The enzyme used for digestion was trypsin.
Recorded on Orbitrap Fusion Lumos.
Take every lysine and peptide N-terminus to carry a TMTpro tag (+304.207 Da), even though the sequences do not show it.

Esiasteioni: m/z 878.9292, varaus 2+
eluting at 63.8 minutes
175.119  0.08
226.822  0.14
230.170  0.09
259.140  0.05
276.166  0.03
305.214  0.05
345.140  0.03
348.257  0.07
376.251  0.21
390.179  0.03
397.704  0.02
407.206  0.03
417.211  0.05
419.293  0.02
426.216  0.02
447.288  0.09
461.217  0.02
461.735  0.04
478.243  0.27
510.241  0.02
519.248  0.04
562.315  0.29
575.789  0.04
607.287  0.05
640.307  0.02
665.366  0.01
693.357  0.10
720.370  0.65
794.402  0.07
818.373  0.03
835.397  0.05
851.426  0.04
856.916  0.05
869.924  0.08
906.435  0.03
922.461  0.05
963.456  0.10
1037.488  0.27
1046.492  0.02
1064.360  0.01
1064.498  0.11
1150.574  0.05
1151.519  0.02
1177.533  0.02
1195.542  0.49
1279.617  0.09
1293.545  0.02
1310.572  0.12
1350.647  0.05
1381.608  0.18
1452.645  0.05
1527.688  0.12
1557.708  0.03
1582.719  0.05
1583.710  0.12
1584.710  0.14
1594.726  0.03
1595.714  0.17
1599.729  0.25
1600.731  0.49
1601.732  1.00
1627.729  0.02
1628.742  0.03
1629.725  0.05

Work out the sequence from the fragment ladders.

Neutral mass 1755.844 Da (precursor m/z 878.9292, 2+).

y ions: C-terminus first, starting mass water plus a proton (19.018):
y1 175.119: +156.101 = R
y2 276.166: +101.047 = T
y3 407.206: +131.040 = M
y4 478.243: +71.037 = A
y5 607.287: +129.044 = E
y6 720.370: +113.083 = L/I
y7 835.397: +115.027 = D
y8 906.435: +71.038 = A
y9 963.456: +57.021 = G
y10 1064.498: +101.042 = T
y11 1195.542: +131.044 = M
y12 1310.572: +115.030 = D
y13 1381.608: +71.036 = A
From the last y ion up to MH+: 375.24 = A with the terminal +304.21

The b series goes from the N-terminus, and its starting value is a proton (1.007):
b1 376.251: +375.244 = A with the terminal +304.21
b2 447.288: +71.037 = A
b3 562.315: +115.027 = D
b4 693.357: +131.042 = M
b5 794.402: +101.045 = T
b6 851.426: +57.024 = G
b7 922.461: +71.035 = A
b8 1037.488: +115.027 = D
b9 1150.574: +113.086 = L/I
b10 1279.617: +129.043 = E
b11 1350.647: +71.030 = A
From the last b ion to the whole peptide (MH+ - H2O): 388.19 = a gap of unknown composition

The spectrum matches AADMTGADIEAMTR, whose calculated mass is 1755.846 Da. These steps cannot tell L from I.

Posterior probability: 0.99
Ions assigned:
175.119  y1
259.140  y2-NH3
276.166  y2
305.214  tag ion
345.140  TGAD internal
348.257  a1
376.251  b1
390.179  y3-NH3
407.206  y3
419.293  a2
447.288  b2
461.217  y4-NH3
478.243  y4
562.315  b3
607.287  y5
693.357  b4
720.370  y6
794.402  b5
818.373  y7-NH3
835.397  y7
851.426  b6
869.924  p-H2O++
906.435  y8
922.461  b7
963.456  y9
1037.488  b8
1046.492  y10-H2O
1064.498  y10
1150.574  b9
1177.533  y11-H2O
1195.542  y11
1279.617  b10
1293.545  y12-NH3
1310.572  y12
1350.647  b11
1381.608  y13